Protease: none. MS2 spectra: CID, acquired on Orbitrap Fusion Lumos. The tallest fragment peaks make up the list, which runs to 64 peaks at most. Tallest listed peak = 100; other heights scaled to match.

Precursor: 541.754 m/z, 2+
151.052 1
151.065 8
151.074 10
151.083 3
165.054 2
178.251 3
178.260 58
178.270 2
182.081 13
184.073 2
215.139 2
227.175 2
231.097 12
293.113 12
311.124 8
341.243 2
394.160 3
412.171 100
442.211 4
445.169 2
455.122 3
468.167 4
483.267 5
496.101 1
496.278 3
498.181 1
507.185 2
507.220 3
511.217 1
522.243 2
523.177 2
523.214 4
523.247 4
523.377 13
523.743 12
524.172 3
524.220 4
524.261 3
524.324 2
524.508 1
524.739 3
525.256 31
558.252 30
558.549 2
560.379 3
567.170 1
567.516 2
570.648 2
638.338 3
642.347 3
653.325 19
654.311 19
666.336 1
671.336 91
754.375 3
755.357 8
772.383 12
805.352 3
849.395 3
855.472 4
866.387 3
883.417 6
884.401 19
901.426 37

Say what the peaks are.
y(1) 182.081
int(LT) 215.139
int(LL) 227.175
int(TE) 231.097
y(2)-H2O 293.113
y(2) 311.124
y(3)-H2O 394.160
y(3) 412.171
b(4) 445.169
y(4) 525.256
b(5) 558.252
y(5) 638.338
b(6)-H2O 653.325
b(6)-NH3 654.311
b(6) 671.336
b(7)-H2O 754.375
b(7)-NH3 755.357
b(7) 772.383
y(7)-H2O 849.395
b(8)-H2O 883.417
b(8)-NH3 884.401
b(8) 901.426

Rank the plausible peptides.
NTDNLLTEY 99%